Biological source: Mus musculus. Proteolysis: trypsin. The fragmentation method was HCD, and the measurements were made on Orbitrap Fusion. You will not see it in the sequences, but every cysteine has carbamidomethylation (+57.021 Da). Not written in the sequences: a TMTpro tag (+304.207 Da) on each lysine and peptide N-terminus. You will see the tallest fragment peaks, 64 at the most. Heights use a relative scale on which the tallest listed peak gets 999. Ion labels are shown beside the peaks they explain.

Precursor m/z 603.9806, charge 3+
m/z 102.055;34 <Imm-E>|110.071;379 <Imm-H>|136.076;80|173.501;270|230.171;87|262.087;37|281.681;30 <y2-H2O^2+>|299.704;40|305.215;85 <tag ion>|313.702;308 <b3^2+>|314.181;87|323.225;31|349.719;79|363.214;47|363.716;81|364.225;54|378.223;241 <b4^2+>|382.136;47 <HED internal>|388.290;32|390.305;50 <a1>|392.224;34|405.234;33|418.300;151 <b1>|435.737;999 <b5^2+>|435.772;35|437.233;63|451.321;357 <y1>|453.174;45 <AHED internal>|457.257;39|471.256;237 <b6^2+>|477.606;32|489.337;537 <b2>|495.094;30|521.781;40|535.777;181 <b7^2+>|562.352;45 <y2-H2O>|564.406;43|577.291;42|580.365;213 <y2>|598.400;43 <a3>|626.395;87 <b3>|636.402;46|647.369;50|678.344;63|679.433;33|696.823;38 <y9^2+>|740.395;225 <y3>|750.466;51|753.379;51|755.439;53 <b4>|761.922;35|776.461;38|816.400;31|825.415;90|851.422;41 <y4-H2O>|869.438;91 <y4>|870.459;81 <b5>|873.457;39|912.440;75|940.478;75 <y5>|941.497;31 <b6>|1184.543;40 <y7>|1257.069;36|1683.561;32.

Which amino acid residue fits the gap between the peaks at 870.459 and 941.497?
Spacing 71.038 -> alanine (A), residue mass 71.037.

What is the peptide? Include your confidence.
LAHEDAECEK (99%)

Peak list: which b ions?
b1, b2, b3, b4, b5, b6 and b7.

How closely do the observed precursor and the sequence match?
By calculation the m/z is 603.9814, which means an error of -1.3 ppm.

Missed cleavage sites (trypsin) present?
No missed cleavages.